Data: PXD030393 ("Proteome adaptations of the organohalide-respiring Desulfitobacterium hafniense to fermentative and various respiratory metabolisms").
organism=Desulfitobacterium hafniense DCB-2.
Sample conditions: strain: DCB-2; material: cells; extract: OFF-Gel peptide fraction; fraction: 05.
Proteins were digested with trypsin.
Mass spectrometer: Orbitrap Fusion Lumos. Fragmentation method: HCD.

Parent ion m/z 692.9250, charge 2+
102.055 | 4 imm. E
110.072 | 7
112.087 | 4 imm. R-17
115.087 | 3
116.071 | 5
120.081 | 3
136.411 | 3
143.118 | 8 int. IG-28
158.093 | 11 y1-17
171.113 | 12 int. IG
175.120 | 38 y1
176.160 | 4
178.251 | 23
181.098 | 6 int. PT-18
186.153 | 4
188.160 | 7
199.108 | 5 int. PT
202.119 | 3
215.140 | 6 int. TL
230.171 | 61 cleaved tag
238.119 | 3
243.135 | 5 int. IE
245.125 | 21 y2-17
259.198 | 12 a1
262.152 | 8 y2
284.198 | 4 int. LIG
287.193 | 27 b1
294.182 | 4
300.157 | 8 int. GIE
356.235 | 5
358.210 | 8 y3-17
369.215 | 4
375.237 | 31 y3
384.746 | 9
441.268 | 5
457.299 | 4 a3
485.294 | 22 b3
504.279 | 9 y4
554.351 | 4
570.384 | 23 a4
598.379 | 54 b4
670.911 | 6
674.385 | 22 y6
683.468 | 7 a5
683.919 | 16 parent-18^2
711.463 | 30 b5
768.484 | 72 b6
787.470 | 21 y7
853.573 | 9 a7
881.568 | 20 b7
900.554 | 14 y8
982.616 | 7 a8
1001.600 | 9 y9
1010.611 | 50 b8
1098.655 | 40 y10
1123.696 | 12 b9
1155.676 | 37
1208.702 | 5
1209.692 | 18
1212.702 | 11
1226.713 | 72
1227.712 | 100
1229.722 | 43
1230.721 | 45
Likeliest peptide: [+229.1629]-GPTLIGIELSR
Certainty: 0.99
Error: +4.8 ppm; Intensity explained: 62%; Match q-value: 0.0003; Protein: L-threonine dehydratase (ilvA, B8FYH6); Residues: 373-383; Protein's organism: Desulfitobacterium hafniense; Precursor neutral mass: 1383.835 Da